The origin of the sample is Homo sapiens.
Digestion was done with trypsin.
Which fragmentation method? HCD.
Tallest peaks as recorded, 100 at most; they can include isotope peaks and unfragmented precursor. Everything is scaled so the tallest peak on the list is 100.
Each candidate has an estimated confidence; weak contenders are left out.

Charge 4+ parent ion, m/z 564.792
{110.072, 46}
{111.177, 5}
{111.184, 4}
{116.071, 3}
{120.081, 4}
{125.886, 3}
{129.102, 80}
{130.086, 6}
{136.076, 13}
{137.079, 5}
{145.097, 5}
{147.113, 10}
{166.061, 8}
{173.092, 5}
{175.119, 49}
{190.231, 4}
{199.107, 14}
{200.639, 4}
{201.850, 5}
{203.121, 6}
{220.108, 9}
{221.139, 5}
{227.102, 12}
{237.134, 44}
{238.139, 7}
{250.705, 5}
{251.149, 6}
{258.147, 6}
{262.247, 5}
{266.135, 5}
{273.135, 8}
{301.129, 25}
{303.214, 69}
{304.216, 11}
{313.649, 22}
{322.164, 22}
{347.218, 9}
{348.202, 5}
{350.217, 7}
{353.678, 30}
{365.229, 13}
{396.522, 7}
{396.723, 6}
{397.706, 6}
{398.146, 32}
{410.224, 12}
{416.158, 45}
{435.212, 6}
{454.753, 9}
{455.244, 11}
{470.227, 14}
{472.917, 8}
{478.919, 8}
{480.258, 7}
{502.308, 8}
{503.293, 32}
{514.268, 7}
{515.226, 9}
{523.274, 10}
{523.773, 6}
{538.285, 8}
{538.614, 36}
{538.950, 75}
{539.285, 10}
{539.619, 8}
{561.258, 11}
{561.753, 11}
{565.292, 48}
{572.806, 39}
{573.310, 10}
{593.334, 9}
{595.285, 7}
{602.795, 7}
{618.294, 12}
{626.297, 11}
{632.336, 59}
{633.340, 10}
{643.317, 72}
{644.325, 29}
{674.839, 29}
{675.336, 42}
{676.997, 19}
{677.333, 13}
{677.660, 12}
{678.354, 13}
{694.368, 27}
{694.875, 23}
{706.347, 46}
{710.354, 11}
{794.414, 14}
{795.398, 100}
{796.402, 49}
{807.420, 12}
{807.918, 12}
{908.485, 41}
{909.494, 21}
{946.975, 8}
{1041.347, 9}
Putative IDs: {"KVHYDPEKDVHIYEAQ(deam)KR": 0.99}
Monoisotopic mass: 2255.1335 Da
Bonds covered: 12 of 17
From protein: Protein N-lysine methyltransferase METTL21A (METTL21A, Q8WXB1)
Residues: 195-212
Observed mass: 2255.139 Da
Residues the ladder does not order: K1-V2, Y4-D5, P6-E7, K8-D9, A15-Q16
Ions assigned: 795.398 (y6) | 643.317 (b5) | 303.214 (y2) | 632.336 (y5) | 796.402 (y6 M+1) | 175.119 (y1) | 706.347 (internal-PEKDVH) | 110.072 (H immonium) | 416.158 (internal-HYD) | 237.134 (internal-VH) | 675.336 (b11^2 M+1) | 908.485 (y7) | 572.806 (y9^2) | 538.614 (y13^3) | 503.293 (y4) | 644.325 (b5 M+1) | 674.839 (b11^2) | 694.368 (y11^2) | 301.129 (internal-HY) | 694.875 (y11^2 M+1) | 313.649 (b5-NH3^2) | 322.164 (b5^2) | 909.494 (y7 M+1) | 676.997 (y16^3) | 199.107 (internal-PE-CO) | 470.227 (internal-DPEK) | 136.076 (Y immonium) | 365.229 (b3) | 677.333 (y16^3 M+1) | 227.102 (internal-PE) | 807.918 (y13^2 M+1) | 807.420 (y13^2) | 626.297 (b5-NH3) | 304.216 (y2 M+1) | 523.274 (y8^2) | 573.310 (y9^2 M+1) | 633.340 (y5 M+1) | 347.218 (b3-H2O) | 515.226 (internal-VHYD) | 273.135 (internal-HY-CO) | 350.217 (internal-VHI) | 238.139 (internal-VH M+1) | 514.268 (y8-H2O^2) | 480.258 (internal-KDVH) | 435.212 (b7^2) | 251.149 (internal-HI) | 523.773 (y8^2 M+1) | 258.147 (internal-EK) | 348.202 (b3-NH3)